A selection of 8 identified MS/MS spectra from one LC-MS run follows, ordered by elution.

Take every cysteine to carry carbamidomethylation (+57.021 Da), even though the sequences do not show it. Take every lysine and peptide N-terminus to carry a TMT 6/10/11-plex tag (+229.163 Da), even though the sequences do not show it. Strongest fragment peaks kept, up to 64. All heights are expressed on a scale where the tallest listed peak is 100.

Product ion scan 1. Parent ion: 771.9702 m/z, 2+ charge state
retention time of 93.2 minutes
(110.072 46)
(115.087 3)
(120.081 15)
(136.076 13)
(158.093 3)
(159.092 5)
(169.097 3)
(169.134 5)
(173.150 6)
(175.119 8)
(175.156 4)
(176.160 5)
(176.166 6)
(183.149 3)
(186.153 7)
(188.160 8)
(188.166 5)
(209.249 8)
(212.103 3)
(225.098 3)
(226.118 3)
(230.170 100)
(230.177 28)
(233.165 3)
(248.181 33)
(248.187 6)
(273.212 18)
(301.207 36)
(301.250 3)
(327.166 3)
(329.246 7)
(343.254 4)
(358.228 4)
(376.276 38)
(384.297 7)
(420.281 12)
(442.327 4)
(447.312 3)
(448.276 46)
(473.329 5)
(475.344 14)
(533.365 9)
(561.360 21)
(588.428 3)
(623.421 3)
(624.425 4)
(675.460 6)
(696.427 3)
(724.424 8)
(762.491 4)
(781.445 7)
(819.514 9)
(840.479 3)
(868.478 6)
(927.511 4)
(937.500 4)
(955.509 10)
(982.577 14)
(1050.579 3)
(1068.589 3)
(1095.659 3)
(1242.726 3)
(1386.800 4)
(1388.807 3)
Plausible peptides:
1. AFIYGSSLVK 0.99
Mods: only the fixed ones; Elemental formula: C68[13C]8H121N13[15N]2O18; Calculated mass: 1541.9223 Da; Bonds covered: 9 of 9; Protein match: Zinc finger protein 331 (ZNF331, Q9NQX6); Protein positions: 391-400; Species: Homo sapiens; Order not fixed by the main ion series: none
Annotation: 120.081: F immonium | 136.076: Y immonium | 230.170: whole tag | 273.212: a1 | 301.207: b1 | 376.276: y1 | 420.281: a2 | 448.276: b2 | 475.344: y2 | 533.365: a3 | 561.360: b3 | 588.428: y3 | 675.460: y4 | 696.427: a4 | 724.424: b4 | 762.491: y5 | 781.445: b5 | 819.514: y6 | 840.479: a6 | 868.478: b6 | 927.511: a7 | 937.500: b7-H2O | 955.509: b7 | 982.577: y7 | 1050.579: b8-H2O | 1068.589: b8 | 1095.659: y8 | 1242.726: y9

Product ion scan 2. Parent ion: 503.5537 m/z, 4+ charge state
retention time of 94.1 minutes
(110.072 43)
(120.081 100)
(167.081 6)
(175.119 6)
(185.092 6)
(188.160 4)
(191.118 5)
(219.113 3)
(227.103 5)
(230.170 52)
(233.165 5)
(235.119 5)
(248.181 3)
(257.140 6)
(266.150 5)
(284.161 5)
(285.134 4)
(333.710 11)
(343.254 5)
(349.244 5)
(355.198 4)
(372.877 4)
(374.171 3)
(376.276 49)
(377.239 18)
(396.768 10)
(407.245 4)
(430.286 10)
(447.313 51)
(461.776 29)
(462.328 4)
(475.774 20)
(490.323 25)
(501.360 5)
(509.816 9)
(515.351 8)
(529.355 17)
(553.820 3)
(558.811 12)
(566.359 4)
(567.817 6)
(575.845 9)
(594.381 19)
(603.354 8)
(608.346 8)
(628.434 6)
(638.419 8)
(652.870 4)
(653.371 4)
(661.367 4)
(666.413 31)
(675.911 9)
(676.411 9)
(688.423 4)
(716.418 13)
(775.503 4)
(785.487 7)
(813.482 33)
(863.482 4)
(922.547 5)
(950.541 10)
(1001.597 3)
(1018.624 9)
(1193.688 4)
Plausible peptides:
1. LSVHFHPSVALFAK 0.99
Mods: only the fixed ones; Elemental formula: C91[13C]8H153N21[15N]2O21; Calculated mass: 2010.1820 Da; Bonds covered: 11 of 13; Protein match: CCAAT/enhancer-binding protein zeta (CEBPZ, Q03701); Protein positions: 719-732; Species: Homo sapiens; Order not fixed by the main ion series: P7-S8, V9-A10
Annotation: 110.072: H immonium | 120.081: F immonium | 167.081: internal-PS-H2O | 185.092: internal-PS | 191.118: internal-FA-CO | 219.113: internal-FA | 230.170: whole tag | 235.119: internal-HP | 257.140: internal-HF-CO | 266.150: internal-PSV-H2O | 284.161: internal-PSV | 285.134: internal-HF | 333.710: b4 2+ | 343.254: b1 | 355.198: internal-PSVA | 376.276: y1 | 407.245: b5 2+ | 430.286: b2 | 447.313: y2 | 475.774: b6 2+ | 501.360: a3 | 529.355: b3 | 558.811: b8-H2O 2+ | 567.817: b8 2+ | 594.381: y3 | 608.346: b9-H2O 2+ | 638.419: a4 | 652.870: b10 2+ | 653.371: b10 2+ isotope | 666.413: b4 | 785.487: a5 | 813.482: b5 | 922.547: a6 | 950.541: b6

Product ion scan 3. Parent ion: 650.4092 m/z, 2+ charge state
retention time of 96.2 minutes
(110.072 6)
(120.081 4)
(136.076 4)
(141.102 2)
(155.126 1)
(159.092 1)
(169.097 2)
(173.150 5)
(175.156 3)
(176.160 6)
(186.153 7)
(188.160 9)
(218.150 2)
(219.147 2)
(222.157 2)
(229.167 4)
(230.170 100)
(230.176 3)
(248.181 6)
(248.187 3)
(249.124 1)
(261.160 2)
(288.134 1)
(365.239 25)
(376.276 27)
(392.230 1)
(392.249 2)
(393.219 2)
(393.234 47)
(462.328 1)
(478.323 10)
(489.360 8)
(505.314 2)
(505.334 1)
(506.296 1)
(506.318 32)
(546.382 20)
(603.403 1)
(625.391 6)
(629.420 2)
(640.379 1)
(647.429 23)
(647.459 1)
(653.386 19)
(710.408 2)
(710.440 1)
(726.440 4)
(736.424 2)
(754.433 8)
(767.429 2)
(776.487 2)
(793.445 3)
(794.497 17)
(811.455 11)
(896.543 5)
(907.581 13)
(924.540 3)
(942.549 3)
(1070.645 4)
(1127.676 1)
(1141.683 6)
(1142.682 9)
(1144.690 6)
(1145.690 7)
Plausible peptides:
1. YLFTGLK 0.99
Mods: only the fixed ones; Elemental formula: C58[13C]8H104N10[15N]2O14; Calculated mass: 1298.8004 Da; Bonds covered: 6 of 6; Protein match: Ubiquitin carboxyl-terminal hydrolase 14 (USP14, P54578); Protein positions: 285-291; Species: Homo sapiens; Order not fixed by the main ion series: none
Annotation: 120.081: F immonium | 136.076: Y immonium | 230.170: whole tag | 249.124: internal-FT | 261.160: internal-LF | 365.239: a1 | 376.276: y1 | 393.234: b1 | 478.323: a2 | 489.360: y2 | 506.318: b2 | 546.382: y3 | 625.391: a3 | 629.420: y4-H2O | 647.429: y4 | 653.386: b3 | 726.440: a4 | 736.424: b4-H2O | 754.433: b4 | 776.487: y5-H2O | 793.445: b5-H2O | 794.497: y5 | 811.455: b5 | 896.543: a6 | 907.581: y6 | 924.540: b6

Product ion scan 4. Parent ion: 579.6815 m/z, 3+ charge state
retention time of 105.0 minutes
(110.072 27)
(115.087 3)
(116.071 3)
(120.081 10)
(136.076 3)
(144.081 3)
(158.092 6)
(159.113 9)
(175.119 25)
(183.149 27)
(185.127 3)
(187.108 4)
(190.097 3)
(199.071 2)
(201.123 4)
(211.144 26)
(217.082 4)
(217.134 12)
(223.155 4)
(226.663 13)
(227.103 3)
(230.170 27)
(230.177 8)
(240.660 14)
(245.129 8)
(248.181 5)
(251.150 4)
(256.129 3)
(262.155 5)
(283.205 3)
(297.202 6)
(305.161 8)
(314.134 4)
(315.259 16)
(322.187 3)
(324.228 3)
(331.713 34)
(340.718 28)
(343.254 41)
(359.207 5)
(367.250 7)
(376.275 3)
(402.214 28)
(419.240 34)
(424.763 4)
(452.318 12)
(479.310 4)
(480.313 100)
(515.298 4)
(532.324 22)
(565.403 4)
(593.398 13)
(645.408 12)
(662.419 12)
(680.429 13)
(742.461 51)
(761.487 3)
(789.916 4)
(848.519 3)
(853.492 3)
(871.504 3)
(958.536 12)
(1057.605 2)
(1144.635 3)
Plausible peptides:
1. IHISVSEPIIPFR 0.99
Mods: only the fixed ones; Elemental formula: C79[13C]4H134N19[15N]O20; Calculated mass: 1736.0188 Da; Bonds covered: 12 of 12; Protein match: Elongation factor-like GTPase 1 (EFL1, Q7Z2Z2); Protein positions: 681-693; Species: Homo sapiens; Order not fixed by the main ion series: none
Annotation: 110.072: H immonium | 120.081: F immonium | 158.092: y1-NH3 | 159.113: internal-SV-CO | 175.119: y1 | 183.149: internal-PI-CO | 187.108: internal-SV | 199.071: internal-SE-H2O | 201.123: internal-IS | 211.144: internal-PI | 217.082: internal-SE | 217.134: internal-PF-CO | 223.155: internal-HI-CO | 227.103: internal-EP | 230.170: whole tag | 240.660: b2 2+ | 245.129: internal-PF | 251.150: internal-HI | 297.202: b3 2+ | 305.161: y2-NH3 | 314.134: internal-SEP | 315.259: a1 | 322.187: y2 | 324.228: internal-PII | 331.713: b4-H2O 2+ | 340.718: b4 2+ | 343.254: b1 | 402.214: y3-NH3 | 419.240: y3 | 424.763: b6-H2O 2+ | 452.318: a2 | 480.313: b2 | 515.298: y4-NH3 | 532.324: y4 | 565.403: a3 | 593.398: b3 | 645.408: y5 | 662.419: b4-H2O | 680.429: b4 | 742.461: y6 | 761.487: b5-H2O | 848.519: b6-H2O | 853.492: y7-H2O | 871.504: y7 | 958.536: y8 | 1057.605: y9 | 1144.635: y10

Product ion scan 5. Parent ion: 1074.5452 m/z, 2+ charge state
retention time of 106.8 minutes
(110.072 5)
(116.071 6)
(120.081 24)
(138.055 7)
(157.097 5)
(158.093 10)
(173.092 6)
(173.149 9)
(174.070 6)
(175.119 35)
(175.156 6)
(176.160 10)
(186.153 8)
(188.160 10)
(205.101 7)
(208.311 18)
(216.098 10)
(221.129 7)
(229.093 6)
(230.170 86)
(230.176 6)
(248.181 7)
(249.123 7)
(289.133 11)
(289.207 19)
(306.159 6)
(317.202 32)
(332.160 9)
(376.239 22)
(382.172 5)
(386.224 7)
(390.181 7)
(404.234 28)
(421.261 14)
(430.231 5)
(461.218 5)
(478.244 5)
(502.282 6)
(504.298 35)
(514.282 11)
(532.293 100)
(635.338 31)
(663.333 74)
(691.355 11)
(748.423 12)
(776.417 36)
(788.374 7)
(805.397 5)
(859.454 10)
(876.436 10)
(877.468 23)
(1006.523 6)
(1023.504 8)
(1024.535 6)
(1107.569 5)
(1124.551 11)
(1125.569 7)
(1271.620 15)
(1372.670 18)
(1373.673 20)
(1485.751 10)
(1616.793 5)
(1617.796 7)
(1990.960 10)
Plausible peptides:
1. SSQMITFTFANGGVATMR 0.99
Mods: only the fixed ones; Elemental formula: C90[13C]4H151N24[15N]O28S2; Calculated mass: 2147.0706 Da; Bonds covered: 14 of 17; Protein match: Phosphopentomutase (PGM2, Q96G03); Protein positions: 541-558; Species: Homo sapiens; Order not fixed by the main ion series: G12-V14, A15-T16
Annotation: 120.081: F immonium | 157.097: internal-GV | 158.093: y1-NH3 | 173.092: internal-AT | 175.119: y1 | 216.098: internal-SQ | 221.129: internal-TF-CO | 229.093: internal-NGG | 230.170: whole tag | 249.123: internal-TF | 289.133: y2-NH3 | 289.207: a1 | 306.159: y2 | 317.202: b1 | 376.239: a2 | 386.224: b2-H2O | 390.181: y3-NH3 | 404.234: b2 | 461.218: y4-NH3 | 478.244: y4 | 504.298: a3 | 514.282: b3-H2O | 532.293: b3 | 635.338: a4 | 663.333: b4 | 691.355: y7 | 748.423: a5 | 776.417: b5 | 788.374: y8-NH3 | 805.397: y8 | 859.454: b6-H2O | 876.436: y9 | 877.468: b6 | 1006.523: b7-H2O | 1023.504: y10 | 1024.535: b7 | 1107.569: b8-H2O | 1124.551: y11 | 1271.620: y12 | 1372.670: y13 | 1373.673: y13 isotope | 1485.751: y14 | 1616.793: y15 | 1617.796: y15 isotope

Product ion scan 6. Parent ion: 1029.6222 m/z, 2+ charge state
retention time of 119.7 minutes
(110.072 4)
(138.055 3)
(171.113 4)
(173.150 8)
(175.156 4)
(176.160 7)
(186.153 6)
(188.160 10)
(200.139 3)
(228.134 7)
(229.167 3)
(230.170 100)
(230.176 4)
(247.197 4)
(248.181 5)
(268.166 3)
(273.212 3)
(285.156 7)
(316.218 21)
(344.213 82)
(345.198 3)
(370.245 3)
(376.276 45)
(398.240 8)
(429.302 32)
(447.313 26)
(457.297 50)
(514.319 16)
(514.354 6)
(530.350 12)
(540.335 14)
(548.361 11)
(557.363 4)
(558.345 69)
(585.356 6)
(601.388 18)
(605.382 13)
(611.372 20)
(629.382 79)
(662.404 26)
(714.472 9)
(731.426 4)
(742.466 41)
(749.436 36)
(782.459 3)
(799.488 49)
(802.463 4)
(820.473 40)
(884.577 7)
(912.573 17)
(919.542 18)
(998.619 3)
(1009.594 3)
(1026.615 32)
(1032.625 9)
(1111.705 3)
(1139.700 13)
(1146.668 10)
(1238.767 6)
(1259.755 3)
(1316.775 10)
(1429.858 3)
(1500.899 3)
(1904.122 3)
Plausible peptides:
1. NLTALGLNLVASGGTAK 0.99
Mods: only the fixed ones; Elemental formula: C85[13C]8H162N22[15N]2O27; Calculated mass: 2057.2250 Da; Bonds covered: 16 of 16; Protein match: Bifunctional purine biosynthesis protein ATIC (ATIC, P31939); Protein positions: 23-39; Species: Homo sapiens; Order not fixed by the main ion series: none
Annotation: 171.113: internal-LG | 200.139: internal-LN-CO | 228.134: internal-LN | 230.170: whole tag | 285.156: internal-GLN | 316.218: a1 | 344.213: b1 | 376.276: y1 | 398.240: internal-LGLN | 429.302: a2 | 447.313: y2 | 457.297: b2 | 530.350: a3 | 540.335: b3-H2O | 548.361: y3 | 558.345: b3 | 601.388: a4 | 605.382: y4 | 611.372: b4-H2O | 629.382: b4 | 662.404: y5 | 714.472: a5 | 731.426: y6-H2O | 742.466: b5 | 749.436: y6 | 782.459: b6-NH3 | 799.488: b6 | 802.463: y7-H2O | 820.473: y7 | 884.577: a7 | 912.573: b7 | 919.542: y8 | 998.619: a8 | 1009.594: b8-NH3 | 1026.615: b8 | 1032.625: y9 | 1111.705: a9 | 1139.700: b9 | 1146.668: y10 | 1238.767: b10 | 1259.755: y11 | 1316.775: y12 | 1429.858: y13 | 1500.899: y14

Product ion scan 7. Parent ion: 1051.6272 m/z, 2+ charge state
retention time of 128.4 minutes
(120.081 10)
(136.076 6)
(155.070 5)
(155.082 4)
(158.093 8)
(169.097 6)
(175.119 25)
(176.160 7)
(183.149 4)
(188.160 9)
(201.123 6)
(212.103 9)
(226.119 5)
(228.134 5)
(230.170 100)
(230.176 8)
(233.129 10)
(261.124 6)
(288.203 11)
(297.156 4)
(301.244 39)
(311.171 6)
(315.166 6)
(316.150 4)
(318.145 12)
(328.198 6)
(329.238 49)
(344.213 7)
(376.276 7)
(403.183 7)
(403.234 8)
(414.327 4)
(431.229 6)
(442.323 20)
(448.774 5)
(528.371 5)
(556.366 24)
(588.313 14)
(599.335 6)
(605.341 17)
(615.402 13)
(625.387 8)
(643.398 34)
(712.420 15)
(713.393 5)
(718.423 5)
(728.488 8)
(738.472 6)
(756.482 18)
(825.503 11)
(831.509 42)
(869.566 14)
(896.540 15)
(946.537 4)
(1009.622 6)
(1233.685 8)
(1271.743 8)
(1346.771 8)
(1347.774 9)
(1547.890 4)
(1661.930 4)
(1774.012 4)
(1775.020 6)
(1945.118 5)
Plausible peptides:
1. VLNSIISSLDLLPYGLR 0.99
Mods: only the fixed ones; Elemental formula: C94[13C]4H165N22[15N]O27; Calculated mass: 2101.2350 Da; Bonds covered: 12 of 16; Protein match: Ras GTPase-activating-like protein IQGAP2 (IQGAP2, Q13576); Protein positions: 1058-1074; Species: Homo sapiens; Order not fixed by the main ion series: S7-L9, P13-G15
Annotation: 136.076: Y immonium | 158.093: y1-NH3 | 175.119: y1 | 201.123: internal-SI | 228.134: internal-LN | 230.170: whole tag | 233.129: internal-PY-CO | 261.124: internal-PY | 288.203: y2 | 297.156: internal-LNS-H2O | 301.244: a1 | 315.166: internal-LNS | 316.150: internal-SLD | 318.145: internal-PYG | 328.198: y3-NH3 | 329.238: b1 | 403.183: internal-SSLD | 414.327: a2 | 431.229: internal-LPYG | 442.323: b2 | 528.371: a3 | 556.366: b3 | 588.313: y5-NH3 | 605.341: y5 | 615.402: a4 | 625.387: b4-H2O | 643.398: b4 | 718.423: y6 | 728.488: a5 | 738.472: b5-H2O | 756.482: b5 | 831.509: y7 | 869.566: b6 | 946.537: y8 | 1233.685: y11 | 1271.743: b10 | 1346.771: y12 | 1347.774: y12 isotope | 1774.012: y16 | 1775.020: y16 isotope

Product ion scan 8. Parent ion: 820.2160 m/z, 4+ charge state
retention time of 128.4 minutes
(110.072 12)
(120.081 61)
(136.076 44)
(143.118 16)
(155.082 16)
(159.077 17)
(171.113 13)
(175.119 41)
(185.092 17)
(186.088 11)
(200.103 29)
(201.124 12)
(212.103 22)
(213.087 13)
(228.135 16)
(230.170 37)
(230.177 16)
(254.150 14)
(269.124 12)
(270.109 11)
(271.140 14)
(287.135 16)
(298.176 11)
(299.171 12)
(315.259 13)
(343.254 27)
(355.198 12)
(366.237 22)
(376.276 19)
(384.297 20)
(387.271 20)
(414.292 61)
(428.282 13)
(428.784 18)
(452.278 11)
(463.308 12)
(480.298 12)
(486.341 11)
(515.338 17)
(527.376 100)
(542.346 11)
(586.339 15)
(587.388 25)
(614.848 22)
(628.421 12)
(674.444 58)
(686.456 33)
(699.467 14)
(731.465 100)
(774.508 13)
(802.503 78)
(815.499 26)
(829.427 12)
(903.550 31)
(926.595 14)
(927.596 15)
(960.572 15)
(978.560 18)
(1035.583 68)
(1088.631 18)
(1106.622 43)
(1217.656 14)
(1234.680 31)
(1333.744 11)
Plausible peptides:
1. IAIFGATGQTGLTTLAQAVQAGYEVTVLVR 0.99
Mods: only the fixed ones; Elemental formula: C145[13C]4H246N37[15N]O44; Calculated mass: 3276.8285 Da; Bonds covered: 20 of 29; Protein match: Flavin reductase (NADPH) (BLVRB, P30043); Protein positions: 6-35; Species: Homo sapiens; Order not fixed by the main ion series: T10-A18, L28-V29
Annotation: 120.081: F immonium | 136.076: Y immonium | 143.118: internal-GL-CO | 159.077: internal-TG | 171.113: internal-GL | 175.119: y1 | 186.088: internal-GQ | 200.103: internal-AQ | 201.124: internal-VT | 228.135: internal-VQ | 230.170: whole tag | 269.124: internal-TGQ-H2O | 271.140: internal-AQA | 287.135: internal-TGQ | 299.171: internal-QAV | 315.259: a1 | 343.254: b1 | 387.271: y3 | 414.292: b2 | 486.341: y4 | 527.376: b3 | 587.388: y5 | 674.444: b4 | 686.456: y6 | 731.465: b5 | 774.508: a6 | 802.503: b6 | 815.499: y7 | 903.550: b7 | 960.572: b8 | 978.560: y8 | 1035.583: y9 | 1088.631: b9 | 1106.622: y10 | 1217.656: y11-NH3 | 1234.680: y11 | 1333.744: y12

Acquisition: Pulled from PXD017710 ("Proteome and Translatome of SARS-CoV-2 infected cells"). Sample species: Homo sapiens. Sample details: run type: fraction series; material: cells; fraction: 8. Digest: trypsin. For these measurements the instrument was Q Exactive HF and fragmentation was done by HCD.